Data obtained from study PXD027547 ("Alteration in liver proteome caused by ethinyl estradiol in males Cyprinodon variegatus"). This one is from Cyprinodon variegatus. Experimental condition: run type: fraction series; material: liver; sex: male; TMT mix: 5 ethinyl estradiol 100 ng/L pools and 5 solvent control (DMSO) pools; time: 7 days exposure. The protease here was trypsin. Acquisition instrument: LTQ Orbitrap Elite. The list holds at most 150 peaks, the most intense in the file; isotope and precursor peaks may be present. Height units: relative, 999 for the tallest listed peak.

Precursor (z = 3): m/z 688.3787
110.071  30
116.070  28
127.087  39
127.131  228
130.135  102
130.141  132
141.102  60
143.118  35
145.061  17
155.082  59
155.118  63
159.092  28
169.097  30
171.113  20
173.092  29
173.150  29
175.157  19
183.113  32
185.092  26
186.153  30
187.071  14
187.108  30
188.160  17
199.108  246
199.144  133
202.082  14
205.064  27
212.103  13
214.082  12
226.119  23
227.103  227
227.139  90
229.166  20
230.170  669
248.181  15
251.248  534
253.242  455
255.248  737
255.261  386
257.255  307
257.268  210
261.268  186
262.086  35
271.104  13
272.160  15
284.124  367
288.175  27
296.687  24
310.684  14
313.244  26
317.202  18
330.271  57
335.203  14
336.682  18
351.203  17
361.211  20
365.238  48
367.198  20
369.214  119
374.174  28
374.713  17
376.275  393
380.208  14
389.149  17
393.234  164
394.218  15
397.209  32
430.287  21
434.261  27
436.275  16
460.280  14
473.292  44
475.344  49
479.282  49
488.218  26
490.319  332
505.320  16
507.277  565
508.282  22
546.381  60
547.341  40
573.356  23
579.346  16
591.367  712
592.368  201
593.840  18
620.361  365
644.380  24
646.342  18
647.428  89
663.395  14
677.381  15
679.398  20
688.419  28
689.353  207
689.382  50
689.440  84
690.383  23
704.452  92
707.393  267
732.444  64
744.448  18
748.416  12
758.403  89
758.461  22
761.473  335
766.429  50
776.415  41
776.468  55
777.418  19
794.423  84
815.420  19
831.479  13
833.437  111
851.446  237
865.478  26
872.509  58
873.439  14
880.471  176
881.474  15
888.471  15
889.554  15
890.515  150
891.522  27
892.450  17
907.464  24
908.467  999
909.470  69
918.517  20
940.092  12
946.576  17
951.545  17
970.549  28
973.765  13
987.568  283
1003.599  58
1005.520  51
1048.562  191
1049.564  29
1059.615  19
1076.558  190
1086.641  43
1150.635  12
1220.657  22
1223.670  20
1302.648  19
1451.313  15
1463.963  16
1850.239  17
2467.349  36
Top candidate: (+229.16)-YNISSGGPAPEGITNK(+229.16)
How sure: almost certain
Explained intensity: 61%
Bonds covered: 15 of 15
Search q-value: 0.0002
Protein match: Phosphoglucomutase 1 (A0A3Q2CA10)
Residues whose order the peaks leave open: none
Annotated peaks:
127.087  internal-GP-CO
127.131  reporter ion
130.135  reporter ion
130.141  reporter ion
141.102  internal-PA-CO
143.118  internal-GI-CO
145.061  internal-SG
155.082  internal-GP
169.097  internal-PA
171.113  internal-GI
187.071  internal-EG
199.108  internal-PE-CO
202.082  internal-SGG
212.103  internal-GGP
226.119  internal-GPA
227.103  internal-PE
230.170  tag ion
272.160  internal-GIT
284.124  internal-PEG
365.238  a_1
376.275  y_1
393.234  b_1
397.209  internal-PEGI
473.292  y_2-NH3
479.282  a_2
490.319  y_2
507.277  b_2
508.282  b_2 13C
573.356  y_3-H2O
591.367  y_3
592.368  y_3 13C
620.361  b_3
679.398  a_4
704.452  y_4
707.393  b_4
744.448  y_5-NH3
761.473  y_5
766.429  a_5
776.415  b_5-H2O
777.418  b_5-H2O 13C
794.423  b_5
833.437  b_6-H2O
851.446  b_6
872.509  y_6-H2O
880.471  a_7
881.474  a_7 13C
890.515  y_6
891.522  y_6 13C
908.467  b_7
909.470  b_7 13C
970.549  y_7-NH3
987.568  y_7
1005.520  b_8
1048.562  a_9
1049.564  a_9 13C
1076.558  b_9
1302.648  b_11